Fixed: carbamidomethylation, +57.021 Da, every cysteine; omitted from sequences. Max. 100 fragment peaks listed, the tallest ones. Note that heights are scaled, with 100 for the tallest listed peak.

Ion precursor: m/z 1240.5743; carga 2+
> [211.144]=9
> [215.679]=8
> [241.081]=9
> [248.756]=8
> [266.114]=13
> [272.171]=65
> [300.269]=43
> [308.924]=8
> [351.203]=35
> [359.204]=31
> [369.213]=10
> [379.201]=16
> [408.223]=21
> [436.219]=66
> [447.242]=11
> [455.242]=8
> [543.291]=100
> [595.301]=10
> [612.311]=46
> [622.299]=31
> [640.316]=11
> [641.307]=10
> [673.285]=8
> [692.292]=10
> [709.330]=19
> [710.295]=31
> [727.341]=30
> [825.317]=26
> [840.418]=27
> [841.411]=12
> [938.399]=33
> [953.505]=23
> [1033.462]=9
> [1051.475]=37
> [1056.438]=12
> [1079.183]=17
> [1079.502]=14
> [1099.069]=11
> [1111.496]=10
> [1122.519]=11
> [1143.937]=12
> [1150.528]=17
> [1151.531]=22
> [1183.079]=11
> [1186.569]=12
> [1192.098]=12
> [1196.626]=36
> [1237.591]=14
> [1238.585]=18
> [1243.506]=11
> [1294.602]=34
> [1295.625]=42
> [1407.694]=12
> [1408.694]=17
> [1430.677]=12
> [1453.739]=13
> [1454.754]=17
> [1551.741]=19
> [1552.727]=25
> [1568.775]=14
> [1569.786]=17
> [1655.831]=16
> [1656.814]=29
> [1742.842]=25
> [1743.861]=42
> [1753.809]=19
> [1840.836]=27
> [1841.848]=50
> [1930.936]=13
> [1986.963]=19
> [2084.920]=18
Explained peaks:
ion	m/z
y2	272.171
y3	359.204
y5	543.291
y6	710.295
y7	825.317
y8	938.399
y9	1051.475
y11	1237.591
y12	1294.602
y13	1407.694
y15	1551.741
y17	1753.809
y18	1840.836
b6	640.316
b7	727.341
b17	1655.831
y6-H3PO4	612.311
y8-H3PO4	840.418
y9-H3PO4	953.505
y9-H2O	1033.462
y12-H3PO4	1196.626
y16-H3PO4	1568.775
y18-H3PO4	1742.842
b3-H2O	266.114
b4-H2O	379.201
b5-H2O	436.219
b6-H2O	622.299
b7-H2O	709.330
PL internal	211.144
y11 M+1	1238.585
y13 M+1	1408.694
y16-H3PO4 M+1	1569.786
y18 M+1	1841.848
Putative IDs:
1) EGPLGWSSDGSLGSVLLDS[Phospho]PSSPR, 0.98
Molecular formula: C103H163N28O41P
Calculated monoisotopic mass: 2479.1268 Da
Share of listed intensity explained: 61%
Backbone bonds with an ion: 13 of 23
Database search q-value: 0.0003
Protein's organism: Homo sapiens

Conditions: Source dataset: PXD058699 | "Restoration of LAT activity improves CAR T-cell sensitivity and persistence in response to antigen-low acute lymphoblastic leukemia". The sample material stems from Homo sapiens. Protein cleavage by trypsin. Acquisition details: instrument Q Exactive HF-X, fragmentation HCD.